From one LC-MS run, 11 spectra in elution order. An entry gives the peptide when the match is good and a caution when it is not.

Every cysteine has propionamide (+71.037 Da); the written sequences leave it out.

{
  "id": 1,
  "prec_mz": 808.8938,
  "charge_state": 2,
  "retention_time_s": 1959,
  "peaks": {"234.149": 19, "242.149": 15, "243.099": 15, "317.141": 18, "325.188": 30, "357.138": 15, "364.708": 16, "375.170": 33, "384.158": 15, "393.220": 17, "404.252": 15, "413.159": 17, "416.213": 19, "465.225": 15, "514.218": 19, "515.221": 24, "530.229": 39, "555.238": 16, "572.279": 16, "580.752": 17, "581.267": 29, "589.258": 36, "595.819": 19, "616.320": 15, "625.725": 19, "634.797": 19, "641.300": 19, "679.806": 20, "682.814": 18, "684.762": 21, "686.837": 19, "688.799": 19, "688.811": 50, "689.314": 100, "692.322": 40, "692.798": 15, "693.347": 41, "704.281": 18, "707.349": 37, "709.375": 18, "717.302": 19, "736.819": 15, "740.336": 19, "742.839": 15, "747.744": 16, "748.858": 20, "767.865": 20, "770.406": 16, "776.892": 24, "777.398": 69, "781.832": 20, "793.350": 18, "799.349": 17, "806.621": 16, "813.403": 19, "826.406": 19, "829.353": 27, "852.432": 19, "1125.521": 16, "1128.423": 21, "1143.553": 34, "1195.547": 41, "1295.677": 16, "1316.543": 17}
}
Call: M[+15.9949]VQVHELGCEGISK
Certainty: 90%
Calculated mass: 1615.7698 Da | Bonds covered: 6 of 13 | Neutral mass: 1615.773 Da | Stretches of unproven order: M1-Q3, H5-E6, L7-G8, C9-E10, G11-I12, S13-K14
Annotated peaks:
234.149	y2
375.170	b3
404.252	y4
572.279	y10++
692.322	b12++
707.349	y6
740.336	b6
776.892	p-CH4SO++
1125.521	y10-H2O
1143.553	y10

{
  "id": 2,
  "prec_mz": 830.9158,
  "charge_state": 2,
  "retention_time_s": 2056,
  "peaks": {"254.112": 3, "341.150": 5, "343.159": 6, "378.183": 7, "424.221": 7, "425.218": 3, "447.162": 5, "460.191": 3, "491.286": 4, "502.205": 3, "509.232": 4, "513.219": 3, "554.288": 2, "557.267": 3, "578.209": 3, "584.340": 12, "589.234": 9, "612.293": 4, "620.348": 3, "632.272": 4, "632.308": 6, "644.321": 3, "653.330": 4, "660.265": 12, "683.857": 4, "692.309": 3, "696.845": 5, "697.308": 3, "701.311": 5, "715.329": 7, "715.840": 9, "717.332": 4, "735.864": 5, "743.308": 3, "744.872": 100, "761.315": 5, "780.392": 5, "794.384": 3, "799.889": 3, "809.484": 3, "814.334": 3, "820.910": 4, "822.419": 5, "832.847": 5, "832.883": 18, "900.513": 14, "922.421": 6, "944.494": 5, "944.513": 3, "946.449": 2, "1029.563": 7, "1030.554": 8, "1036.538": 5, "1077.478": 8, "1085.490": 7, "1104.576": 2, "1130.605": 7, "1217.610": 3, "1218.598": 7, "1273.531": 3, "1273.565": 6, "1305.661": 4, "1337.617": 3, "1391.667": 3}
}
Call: TAPSCTEAPLQGSVTK
Certainty: 90%
Calculated mass: 1659.8138 Da | Bonds covered: 6 of 15 | Neutral mass: 1659.817 Da | Stretches of unproven order: P3-C5, A8-Q11, G12-K16
Annotated peaks:
491.286	y5
513.219	b5-H2O
589.234	int(PSCTE)
632.272	b6
644.321	y12-NH3++
660.265	int(PSCTEA)
735.864	y14-H2O++
743.308	b7-H2O
744.872	y14++
761.315	b7
780.392	y15++
814.334	b8-H2O
900.513	y9
1029.563	y10
1130.605	y11

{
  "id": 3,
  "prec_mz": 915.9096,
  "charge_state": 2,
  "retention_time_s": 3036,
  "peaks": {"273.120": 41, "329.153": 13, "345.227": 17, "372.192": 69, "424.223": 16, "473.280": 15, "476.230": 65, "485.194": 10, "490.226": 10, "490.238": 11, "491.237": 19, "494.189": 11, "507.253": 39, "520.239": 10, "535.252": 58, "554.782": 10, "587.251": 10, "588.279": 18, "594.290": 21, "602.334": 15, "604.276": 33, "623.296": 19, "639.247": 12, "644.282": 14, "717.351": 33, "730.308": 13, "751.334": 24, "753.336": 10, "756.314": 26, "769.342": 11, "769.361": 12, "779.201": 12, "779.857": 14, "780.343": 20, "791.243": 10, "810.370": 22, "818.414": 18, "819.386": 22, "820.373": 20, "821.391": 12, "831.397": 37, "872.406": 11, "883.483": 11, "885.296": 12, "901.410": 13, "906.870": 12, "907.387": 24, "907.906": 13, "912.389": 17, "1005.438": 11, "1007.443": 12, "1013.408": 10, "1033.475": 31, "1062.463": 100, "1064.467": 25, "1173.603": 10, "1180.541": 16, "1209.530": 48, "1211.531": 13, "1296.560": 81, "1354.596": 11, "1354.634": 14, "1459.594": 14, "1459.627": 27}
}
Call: SGQVYSFGCNDEGALGR
Certainty: 99%
Calculated mass: 1829.8003 Da | Bonds covered: 12 of 16 | Neutral mass: 1829.805 Da | Stretches of unproven order: G2-Q3, G13-A14, L15-R17
Annotated peaks:
273.120	b3
345.227	y3
372.192	b4
473.280	y5
507.253	a5
535.252	b5
602.334	y6
604.276	b6-H2O
717.351	y7
730.308	y13++
751.334	b7-H2O
769.342	b7
779.857	y14++
831.397	y8
872.406	y16++
907.387	p-NH3++
1005.438	y9
1062.463	y10
1209.530	y11
1296.560	y12
1459.627	y13

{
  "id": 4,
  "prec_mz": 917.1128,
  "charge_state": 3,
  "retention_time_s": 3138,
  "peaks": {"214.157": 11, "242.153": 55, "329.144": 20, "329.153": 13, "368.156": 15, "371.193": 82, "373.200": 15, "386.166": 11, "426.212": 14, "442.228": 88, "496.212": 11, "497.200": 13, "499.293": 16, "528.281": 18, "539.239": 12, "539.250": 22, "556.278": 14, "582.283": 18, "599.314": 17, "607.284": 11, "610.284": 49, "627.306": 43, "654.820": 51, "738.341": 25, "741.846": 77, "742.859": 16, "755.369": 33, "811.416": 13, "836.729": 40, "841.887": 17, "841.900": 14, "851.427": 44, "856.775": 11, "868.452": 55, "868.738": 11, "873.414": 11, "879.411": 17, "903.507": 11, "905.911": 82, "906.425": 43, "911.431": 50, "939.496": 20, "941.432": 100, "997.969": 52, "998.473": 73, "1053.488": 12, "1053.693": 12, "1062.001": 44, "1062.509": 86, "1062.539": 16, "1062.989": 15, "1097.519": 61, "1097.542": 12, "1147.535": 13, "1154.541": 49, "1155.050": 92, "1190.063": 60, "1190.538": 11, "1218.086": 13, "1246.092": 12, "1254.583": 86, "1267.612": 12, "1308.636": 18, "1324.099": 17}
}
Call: LQEANAQLAEQACPHDVEMTPVQR
Certainty: 90%
Calculated mass: 2748.2959 Da | Bonds covered: 12 of 23 | Neutral mass: 2748.317 Da | Stretches of unproven order: E10-A12, P14-T20, P21-R24
Annotated peaks:
214.157	a2
242.153	b2
329.144	int(QEA)
371.193	b3
386.166	int(EANA)
442.228	b4
499.293	y4
528.281	a5
539.250	b5-NH3
556.278	b5
599.314	a6
610.284	b6-NH3
627.306	b6
654.820	y11++
738.341	b7-NH3
741.846	y12++
755.369	b7
836.729	y22+++
851.427	b8-NH3
868.452	b8
879.411	y23+++
905.911	y15++
911.431	p-NH3+++
939.496	b9
941.432	y16++
997.969	y17++
998.473	y17++ 13C
1053.488	y18-NH3++
1062.001	y18++
1062.509	y18++ 13C
1097.519	y19++
1154.541	y20++
1155.050	y20++ 13C
1190.063	y21++
1254.583	y22++
1267.612	b12
1308.636	y11

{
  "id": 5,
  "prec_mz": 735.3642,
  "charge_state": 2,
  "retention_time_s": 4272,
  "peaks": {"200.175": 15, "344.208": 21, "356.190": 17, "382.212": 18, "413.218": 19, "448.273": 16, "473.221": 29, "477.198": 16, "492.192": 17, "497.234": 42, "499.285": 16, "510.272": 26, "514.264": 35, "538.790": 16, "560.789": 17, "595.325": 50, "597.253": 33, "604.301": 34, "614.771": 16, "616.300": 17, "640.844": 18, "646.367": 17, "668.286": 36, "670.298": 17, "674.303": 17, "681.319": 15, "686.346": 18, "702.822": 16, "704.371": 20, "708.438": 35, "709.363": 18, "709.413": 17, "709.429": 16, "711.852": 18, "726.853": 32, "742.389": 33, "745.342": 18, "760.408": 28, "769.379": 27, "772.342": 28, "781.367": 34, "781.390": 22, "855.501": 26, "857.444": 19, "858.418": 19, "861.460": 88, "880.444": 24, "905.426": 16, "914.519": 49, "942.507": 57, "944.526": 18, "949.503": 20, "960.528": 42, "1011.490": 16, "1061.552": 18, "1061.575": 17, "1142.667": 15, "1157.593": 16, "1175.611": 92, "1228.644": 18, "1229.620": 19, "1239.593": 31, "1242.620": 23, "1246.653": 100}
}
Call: MVIDMVLATDM[+15.9949]SK
Certainty: 90%
Calculated mass: 1468.6976 Da | Bonds covered: 6 of 12 | Neutral mass: 1468.714 Da | Stretches of unproven order: M1-V2, I3-D4, T9-K13
Annotated peaks:
497.234	y9-H2O++
597.253	y5
668.286	y6
726.853	p-NH3++
781.367	y7
880.444	y8
1011.490	y9
1239.593	y11

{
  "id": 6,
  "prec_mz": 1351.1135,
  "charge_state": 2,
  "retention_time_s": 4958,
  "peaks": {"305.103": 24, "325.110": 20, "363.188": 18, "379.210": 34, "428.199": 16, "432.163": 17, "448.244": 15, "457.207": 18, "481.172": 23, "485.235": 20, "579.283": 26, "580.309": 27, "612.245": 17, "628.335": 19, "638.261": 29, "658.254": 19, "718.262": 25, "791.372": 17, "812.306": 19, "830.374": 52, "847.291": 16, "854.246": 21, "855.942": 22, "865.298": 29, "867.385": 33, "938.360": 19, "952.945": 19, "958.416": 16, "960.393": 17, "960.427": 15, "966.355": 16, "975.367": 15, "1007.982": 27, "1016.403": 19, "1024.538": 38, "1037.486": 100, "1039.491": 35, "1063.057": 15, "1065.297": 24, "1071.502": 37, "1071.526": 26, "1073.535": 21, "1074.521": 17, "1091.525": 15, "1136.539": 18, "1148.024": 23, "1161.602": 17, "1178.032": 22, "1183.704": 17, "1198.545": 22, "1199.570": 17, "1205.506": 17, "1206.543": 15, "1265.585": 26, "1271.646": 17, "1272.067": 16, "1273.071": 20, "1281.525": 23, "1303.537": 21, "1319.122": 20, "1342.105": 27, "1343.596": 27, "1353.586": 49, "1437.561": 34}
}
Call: SAM[+15.9949]GAGFCYINDLTVIQSTQGM[+15.9949]YK
Certainty: 90%
Calculated mass: 2700.2234 Da | Bonds covered: 10 of 23 | Neutral mass: 2700.212 Da | Stretches of unproven order: S1-A2, G4-F7, I10-L13, T14-V15, S18-G21, M22-K24
Annotated peaks:
457.207	y3
638.261	b7
812.306	b8
830.374	y7
958.416	y8
975.367	b9
1071.526	y9
1198.545	y21++
1271.646	y11
1272.067	y22++
1319.122	p-CH4SO++
1342.105	p-H2O++

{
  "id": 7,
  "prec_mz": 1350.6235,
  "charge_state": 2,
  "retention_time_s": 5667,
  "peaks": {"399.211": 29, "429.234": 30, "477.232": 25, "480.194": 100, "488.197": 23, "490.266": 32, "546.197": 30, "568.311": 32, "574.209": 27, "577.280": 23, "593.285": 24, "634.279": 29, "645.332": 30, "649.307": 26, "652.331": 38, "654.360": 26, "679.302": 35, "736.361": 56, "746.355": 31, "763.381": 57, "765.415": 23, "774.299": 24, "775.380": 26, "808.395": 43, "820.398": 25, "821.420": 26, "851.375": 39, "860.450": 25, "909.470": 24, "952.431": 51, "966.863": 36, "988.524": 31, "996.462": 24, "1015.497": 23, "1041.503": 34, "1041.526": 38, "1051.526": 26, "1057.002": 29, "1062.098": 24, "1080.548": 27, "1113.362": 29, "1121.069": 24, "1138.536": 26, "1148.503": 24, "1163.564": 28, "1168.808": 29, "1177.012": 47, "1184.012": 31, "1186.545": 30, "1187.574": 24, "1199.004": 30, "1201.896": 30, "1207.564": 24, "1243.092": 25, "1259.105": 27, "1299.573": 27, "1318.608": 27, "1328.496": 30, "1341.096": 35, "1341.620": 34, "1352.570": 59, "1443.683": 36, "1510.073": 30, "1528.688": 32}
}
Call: NFAM[+15.9949]IGLGCGEGGEIIVTDMDTIEK
Certainty: 90%
Calculated mass: 2699.2492 Da | Bonds covered: 7 of 24 | Neutral mass: 2699.232 Da | Stretches of unproven order: N1-M4, G6-L7, C9-V17, M20-K25
Annotated peaks:
429.234	int(IVTD)
480.194	b4
593.285	b5
736.361	y6
746.355	b7-NH3
763.381	b7
820.398	b8
851.375	y7
952.431	y8
1341.620	p-H2O++

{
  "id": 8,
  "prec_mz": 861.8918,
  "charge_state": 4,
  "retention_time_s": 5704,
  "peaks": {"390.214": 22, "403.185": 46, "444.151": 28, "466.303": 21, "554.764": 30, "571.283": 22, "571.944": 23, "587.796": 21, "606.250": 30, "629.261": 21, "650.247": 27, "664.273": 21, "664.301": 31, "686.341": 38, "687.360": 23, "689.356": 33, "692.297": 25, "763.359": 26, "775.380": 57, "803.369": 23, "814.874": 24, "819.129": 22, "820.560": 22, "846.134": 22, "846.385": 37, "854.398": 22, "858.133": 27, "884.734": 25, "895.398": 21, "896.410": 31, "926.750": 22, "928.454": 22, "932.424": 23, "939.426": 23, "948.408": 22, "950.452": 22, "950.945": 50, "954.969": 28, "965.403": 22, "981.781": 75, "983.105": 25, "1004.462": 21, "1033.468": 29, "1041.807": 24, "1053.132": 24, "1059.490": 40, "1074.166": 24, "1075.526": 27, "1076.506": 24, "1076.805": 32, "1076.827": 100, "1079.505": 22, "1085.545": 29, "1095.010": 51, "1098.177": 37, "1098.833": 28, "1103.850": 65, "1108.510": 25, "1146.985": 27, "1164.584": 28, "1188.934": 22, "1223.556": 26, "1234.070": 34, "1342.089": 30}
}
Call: AM[+15.9949]AGDTSLSENYAFAGMYHVFDQHVDEAVPR
Certainty: 60%
Neutral mass: 3443.538 Da
Annotated peaks:
444.151	b5-H2O
571.283	y14+++
650.247	b7
686.341	y6
932.424	y24+++
950.452	y16++
1033.468	y27+++
1059.490	y18++
1095.010	y19++

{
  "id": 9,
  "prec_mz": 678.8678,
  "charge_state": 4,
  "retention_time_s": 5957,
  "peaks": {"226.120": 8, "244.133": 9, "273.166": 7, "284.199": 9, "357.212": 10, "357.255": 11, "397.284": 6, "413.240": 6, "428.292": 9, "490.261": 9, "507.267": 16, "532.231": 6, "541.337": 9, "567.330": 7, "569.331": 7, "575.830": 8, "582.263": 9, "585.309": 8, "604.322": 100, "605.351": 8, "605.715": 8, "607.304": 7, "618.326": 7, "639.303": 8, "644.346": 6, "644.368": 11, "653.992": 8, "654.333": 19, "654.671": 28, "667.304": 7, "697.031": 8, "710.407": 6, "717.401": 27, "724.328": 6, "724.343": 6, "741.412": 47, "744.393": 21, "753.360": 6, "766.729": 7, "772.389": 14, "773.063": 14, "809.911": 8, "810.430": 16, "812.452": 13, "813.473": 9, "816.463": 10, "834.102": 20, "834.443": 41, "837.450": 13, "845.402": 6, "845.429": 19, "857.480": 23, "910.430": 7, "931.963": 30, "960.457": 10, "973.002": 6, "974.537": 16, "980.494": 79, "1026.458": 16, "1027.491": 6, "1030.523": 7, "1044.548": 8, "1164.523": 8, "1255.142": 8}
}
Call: VLALLDKPPFLTQLHSCFQTVDR
Certainty: 99%
Calculated mass: 2711.4469 Da | Bonds covered: 13 of 22 | Neutral mass: 2711.442 Da | Stretches of unproven order: V1-L2, L5-D6, P9-F10, T12-L14, S16-C17, T20-R23
Annotated peaks:
284.199	b3
357.212	int(LDK)
397.284	b4
413.240	int(ALLD)
490.261	y4
582.263	y9++
618.326	y5
653.992	y16+++
710.407	b13-NH3++
753.360	y12++
809.911	y13++
810.430	y20+++
834.102	y21+++
834.443	y21+++ 13C
931.963	y15++
974.537	b17++
980.494	y16++
1026.458	y8
1044.548	y17++
Probable second peptide in the scan: VLGDIHTTLLSAVIPNAFR, charge 3, m/z 679.72; its peaks: y4 507.267, y5 604.322, y6 717.401, b8 837.450

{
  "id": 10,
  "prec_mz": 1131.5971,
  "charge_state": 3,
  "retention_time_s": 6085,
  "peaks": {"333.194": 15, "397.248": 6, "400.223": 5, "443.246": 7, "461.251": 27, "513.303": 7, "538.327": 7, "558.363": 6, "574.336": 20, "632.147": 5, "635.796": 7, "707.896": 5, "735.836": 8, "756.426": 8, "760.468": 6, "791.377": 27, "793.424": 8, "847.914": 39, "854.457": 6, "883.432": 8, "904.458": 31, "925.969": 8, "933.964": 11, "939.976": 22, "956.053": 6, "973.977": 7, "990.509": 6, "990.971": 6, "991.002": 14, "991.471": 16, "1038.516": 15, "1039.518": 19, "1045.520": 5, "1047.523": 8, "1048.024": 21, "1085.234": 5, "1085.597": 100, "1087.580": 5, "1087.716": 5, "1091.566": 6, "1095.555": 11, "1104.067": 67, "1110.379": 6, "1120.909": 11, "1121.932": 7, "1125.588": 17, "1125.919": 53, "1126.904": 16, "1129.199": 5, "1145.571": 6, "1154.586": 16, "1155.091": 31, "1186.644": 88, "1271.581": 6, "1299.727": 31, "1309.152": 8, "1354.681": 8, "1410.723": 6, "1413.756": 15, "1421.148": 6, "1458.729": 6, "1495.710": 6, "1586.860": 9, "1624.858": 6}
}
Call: ICTLVHTAMDNPVDLIATNITPTEALLQWK
Certainty: 90%
Calculated mass: 3391.7520 Da | Bonds covered: 12 of 29 | Neutral mass: 3391.769 Da | Stretches of unproven order: I1-N11, P12-D14, P22-L26, W29-K30
Annotated peaks:
333.194	y2
461.251	y3
538.327	int(PVDLI)
574.336	y4
635.796	b11++
791.377	b14++
793.424	y14++
847.914	b15++
904.458	b16++
939.976	b17++
990.509	b18++
1038.516	b19-H2O++
1047.523	b19++
1085.597	y9
1095.555	b20-NH3++
1104.067	b20++
1125.588	p-H2O+++
1125.919	p-NH3+++
1145.571	b21-H2O++
1154.586	b21++
1155.091	b21++ 13C
1186.644	y10
1299.727	y11
1309.152	b24-H2O++
1413.756	y12

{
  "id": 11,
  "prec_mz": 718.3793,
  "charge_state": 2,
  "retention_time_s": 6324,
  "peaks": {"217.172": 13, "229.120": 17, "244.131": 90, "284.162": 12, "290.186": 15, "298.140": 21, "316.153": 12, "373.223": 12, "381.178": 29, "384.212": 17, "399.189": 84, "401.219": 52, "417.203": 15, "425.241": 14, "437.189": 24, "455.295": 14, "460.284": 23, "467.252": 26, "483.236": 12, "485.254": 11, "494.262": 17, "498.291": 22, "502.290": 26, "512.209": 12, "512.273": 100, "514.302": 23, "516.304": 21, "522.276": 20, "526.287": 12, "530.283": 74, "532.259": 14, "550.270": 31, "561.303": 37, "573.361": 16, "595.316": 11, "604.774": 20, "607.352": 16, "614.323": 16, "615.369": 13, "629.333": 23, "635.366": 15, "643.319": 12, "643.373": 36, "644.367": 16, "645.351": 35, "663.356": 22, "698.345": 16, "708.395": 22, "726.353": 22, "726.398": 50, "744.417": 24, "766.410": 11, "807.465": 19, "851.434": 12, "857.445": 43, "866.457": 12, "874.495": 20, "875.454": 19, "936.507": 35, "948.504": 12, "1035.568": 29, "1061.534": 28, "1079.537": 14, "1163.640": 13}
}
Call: DLSTLLTMFGLPQ
Certainty: 99%
Calculated mass: 1434.7429 Da | Bonds covered: 9 of 12 | Neutral mass: 1434.744 Da | Stretches of unproven order: D1-L2, F9-G10, P12-Q13
Annotated peaks:
229.120	b2
244.131	y2
298.140	b3-H2O
316.153	b3
399.189	b4-H2O
417.203	b4
437.189	int(TMFG)
502.290	a5
512.273	b5-H2O
530.283	b5
561.303	y5
643.373	b6
726.398	b7-H2O
744.417	b7
857.445	b8-H2O
875.454	b8
1061.534	b10-H2O
1079.537	b10

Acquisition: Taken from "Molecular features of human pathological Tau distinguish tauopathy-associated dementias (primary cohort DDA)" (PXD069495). Species sampled: Homo sapiens. Conditions of this sample: material: cerebral cortex; clinical group: chronic traumatic encephalopathy; extract: sarkosyl-insoluble fraction. The protease here was trypsin. Acquisition instrument: timsTOF Pro.